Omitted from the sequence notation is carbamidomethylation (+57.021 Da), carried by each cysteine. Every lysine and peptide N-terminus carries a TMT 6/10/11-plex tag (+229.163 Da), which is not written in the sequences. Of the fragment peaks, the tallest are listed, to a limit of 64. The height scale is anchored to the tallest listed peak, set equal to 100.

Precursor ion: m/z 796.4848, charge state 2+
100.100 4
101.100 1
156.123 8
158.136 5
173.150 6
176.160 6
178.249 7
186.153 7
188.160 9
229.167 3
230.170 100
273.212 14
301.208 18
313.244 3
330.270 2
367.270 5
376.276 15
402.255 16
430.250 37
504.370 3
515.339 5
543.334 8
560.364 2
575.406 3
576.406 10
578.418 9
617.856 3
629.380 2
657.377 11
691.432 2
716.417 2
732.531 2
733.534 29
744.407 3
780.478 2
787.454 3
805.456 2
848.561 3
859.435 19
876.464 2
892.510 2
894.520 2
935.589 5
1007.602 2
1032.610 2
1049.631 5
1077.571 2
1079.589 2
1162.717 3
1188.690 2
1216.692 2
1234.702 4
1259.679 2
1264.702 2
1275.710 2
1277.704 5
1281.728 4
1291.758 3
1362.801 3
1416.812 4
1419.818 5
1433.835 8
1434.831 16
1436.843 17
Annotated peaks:
* 230.170 = intact tag
* 273.212 = a1
* 301.208 = b1
* 376.276 = y1
* 402.255 = a2
* 430.250 = b2
* 515.339 = a3
* 543.334 = b3
* 629.380 = a4
* 657.377 = b4
* 716.417 = a5
* 733.534 = y2
* 744.407 = b5
* 848.561 = y3
* 859.435 = b6
* 935.589 = y4
* 1032.610 = y5-NH3
* 1049.631 = y5
* 1162.717 = y6
* 1216.692 = b7
* 1291.758 = y7
Top hit: AELNSDKK, confident, 99%
Precursor error: +0.1 ppm | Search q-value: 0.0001 | Protein: AP-1 complex subunit beta-1 (AP1B1, Q10567) | Stretches of unproven order: none

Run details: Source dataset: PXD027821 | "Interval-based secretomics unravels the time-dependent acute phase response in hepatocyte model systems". The analysed material came from Homo sapiens. The digesting enzyme was trypsin. The mass spectrometer was Q Exactive.